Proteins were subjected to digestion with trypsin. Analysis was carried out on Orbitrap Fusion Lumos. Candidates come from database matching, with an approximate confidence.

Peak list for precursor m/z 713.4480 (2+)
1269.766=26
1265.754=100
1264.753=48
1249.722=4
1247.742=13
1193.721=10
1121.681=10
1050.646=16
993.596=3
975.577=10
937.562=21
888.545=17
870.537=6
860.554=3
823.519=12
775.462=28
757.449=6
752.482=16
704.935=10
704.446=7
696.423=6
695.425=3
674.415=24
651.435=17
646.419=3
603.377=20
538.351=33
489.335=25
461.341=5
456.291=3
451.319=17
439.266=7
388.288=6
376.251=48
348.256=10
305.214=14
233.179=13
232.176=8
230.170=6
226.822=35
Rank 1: [+304.2071]-AINATLSK[+304.2071]
Confidence: near certain, 99%
Chemical formula: C51[13C]14H114N12[15N]4O18; Calculated mass: 1424.8848 Da; Precursor error: -2.4 ppm; Bonds covered: 7 of 7; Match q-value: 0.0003; Measured neutral mass: 1424.881 Da; Order taken from the database: none
What each peak is:
376.251: b1
538.351: y2
775.462: b5
489.335: b2
674.415: b4
937.562: y6
603.377: b3
451.319: y1
888.545: b6
651.435: y3
752.482: y4
1050.646: y7
305.214: whole tag
823.519: y5
704.935: precursor-NH3++
975.577: b7
348.256: a1
704.446: precursor-H2O++
870.537: b6-H2O
757.449: b5-H2O
461.341: a2
860.554: a6
646.419: a4